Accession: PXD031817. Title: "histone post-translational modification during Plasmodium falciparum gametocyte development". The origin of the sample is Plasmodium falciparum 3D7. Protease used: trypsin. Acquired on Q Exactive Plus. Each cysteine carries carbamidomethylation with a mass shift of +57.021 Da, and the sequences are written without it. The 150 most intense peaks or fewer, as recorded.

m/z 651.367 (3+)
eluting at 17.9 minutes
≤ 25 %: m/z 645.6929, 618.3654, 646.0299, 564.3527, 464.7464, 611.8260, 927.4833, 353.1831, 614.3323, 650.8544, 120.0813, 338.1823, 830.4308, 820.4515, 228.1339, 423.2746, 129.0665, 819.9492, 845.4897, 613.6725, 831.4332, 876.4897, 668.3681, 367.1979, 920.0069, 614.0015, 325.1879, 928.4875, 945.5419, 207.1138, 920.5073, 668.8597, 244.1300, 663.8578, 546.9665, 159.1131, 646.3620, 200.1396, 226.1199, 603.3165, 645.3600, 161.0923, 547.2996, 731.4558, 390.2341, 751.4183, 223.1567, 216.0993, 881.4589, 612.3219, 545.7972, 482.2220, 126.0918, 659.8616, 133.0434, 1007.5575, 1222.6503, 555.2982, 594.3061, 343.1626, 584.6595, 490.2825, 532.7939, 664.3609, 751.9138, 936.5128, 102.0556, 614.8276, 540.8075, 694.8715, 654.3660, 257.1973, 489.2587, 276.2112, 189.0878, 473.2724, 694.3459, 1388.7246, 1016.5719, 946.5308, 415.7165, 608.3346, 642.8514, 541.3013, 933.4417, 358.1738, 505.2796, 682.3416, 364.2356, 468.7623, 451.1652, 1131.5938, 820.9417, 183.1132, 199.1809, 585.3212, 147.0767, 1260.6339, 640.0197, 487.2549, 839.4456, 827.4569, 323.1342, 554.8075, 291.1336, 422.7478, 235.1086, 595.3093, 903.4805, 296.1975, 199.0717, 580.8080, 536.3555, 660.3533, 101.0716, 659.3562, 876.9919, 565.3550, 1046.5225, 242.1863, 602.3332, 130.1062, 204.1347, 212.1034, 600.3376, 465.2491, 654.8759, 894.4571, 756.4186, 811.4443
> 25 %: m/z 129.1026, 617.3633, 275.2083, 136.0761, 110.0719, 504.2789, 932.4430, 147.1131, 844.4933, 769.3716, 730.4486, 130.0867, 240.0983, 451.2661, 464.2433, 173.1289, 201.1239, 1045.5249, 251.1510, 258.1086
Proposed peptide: ISLHLKEDATNLLNDKK (99%)
Mods: none; Formula: C85H146N24O28; Monoisotopic mass: 1951.0738 Da; Bonds covered: 16 of 16; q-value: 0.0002; Protein: Endoplasmin, putative (PF3D7_1222300, Q8I0V4); Protein positions: 243-259; Species: Plasmodium falciparum; Observed mass: 1951.079 Da
Peak identities: 147.1131 -> y(1) | 275.2083 -> y(2) | 390.2341 -> y(3) | 504.2789 -> y(4) | 617.3633 -> y(5) | 730.4486 -> y(6) | 844.4933 -> y(7) | 422.7478 -> y(7)(2+) | 945.5419 -> y(8) | 473.2724 -> y(8)(2+) | 1016.5719 -> y(9) | 1131.5938 -> y(10) | 1260.6339 -> y(11) | 1388.7246 -> y(12) | 694.8715 -> y(12)(2+) | 751.4183 -> y(13)(2+) | 819.9492 -> y(14)(2+) | 546.9665 -> y(14)(3+) | 876.4897 -> y(15)(2+) | 584.6595 -> y(15)(3+) | 920.0069 -> y(16)(2+) | 613.6725 -> y(16)(3+) | 201.1239 -> b(2) | 451.2661 -> b(4) | 564.3527 -> b(5) | 936.5128 -> b(8) | 468.7623 -> b(8)(2+) | 1007.5575 -> b(9) | 554.8075 -> b(10)(2+) | 1222.6503 -> b(11) | 611.8260 -> b(11)(2+) | 668.3681 -> b(12)(2+) | 839.4456 -> b(15)(2+) | 903.4805 -> b(16)(2+) | 129.1026 -> y(1)-H2O | 130.0867 -> y(1)-NH3 | 257.1973 -> y(2)-H2O | 487.2549 -> y(4)-NH3 | 244.1300 -> y(4)-NH3(2+) | 600.3376 -> y(5)-NH3 | 827.4569 -> y(7)-NH3 | 811.4443 -> y(14)-NH3(2+) | 183.1132 -> b(2)-H2O | 296.1975 -> b(3)-H2O | 545.7972 -> b(10)-H2O(2+) | 603.3165 -> b(11)-NH3(2+) | 659.3562 -> b(12)-H2O(2+) | 659.8616 -> b(12)-NH3(2+) | 830.4308 -> b(15)-H2O(2+) | 173.1289 -> a(2) | 423.2746 -> a(4) | 536.3555 -> a(5) | 645.3600 -> parent-H2O(3+) | 645.6929 -> parent-NH3(3+) | 200.1396 -> internal NL-CO | 216.0993 -> internal TN | 223.1567 -> internal LH-CO | 228.1339 -> internal NL | 242.1863 -> internal LK | 251.1510 -> internal LH | 338.1823 -> internal SLH | 343.1626 -> internal LND | 358.1738 -> internal NDK | 364.2356 -> internal LHL | 102.0556 -> Imm-E | 110.0719 -> Imm-H | 130.1062 -> y(1)-H2O 13C | 276.2112 -> y(2) 13C | 505.2796 -> y(4) 13C | 547.2996 -> y(14)(3+) 13C | 565.3550 -> b(5) 13C | 612.3219 -> b(11)(2+) 13C | 614.0015 -> y(16)(3+) 13C | 614.3323 -> y(16)(3+) 13C2 | 618.3654 -> y(5) 13C | 646.0299 -> parent-NH3(3+) 13C | 646.3620 -> parent-NH3(3+) 13C2 | 731.4558 -> y(6) 13C | 751.9138 -> y(13)(2+) 13C | 820.4515 -> y(14)(2+) 13C | 845.4897 -> y(7) 13C | 876.9919 -> y(15)(2+) 13C | 920.5073 -> y(16)(2+) 13C
Another precursor seems to contribute: EQIYSSLDYGK/2 at m/z 651.82, with 204.1347 -> y(2) | 258.1086 -> b(2) | 367.1979 -> y(3) | 482.2220 -> y(4) | 595.3093 -> y(5) | 682.3416 -> y(6) | 769.3716 -> y(7) | 932.4430 -> y(8) | 1045.5249 -> y(9)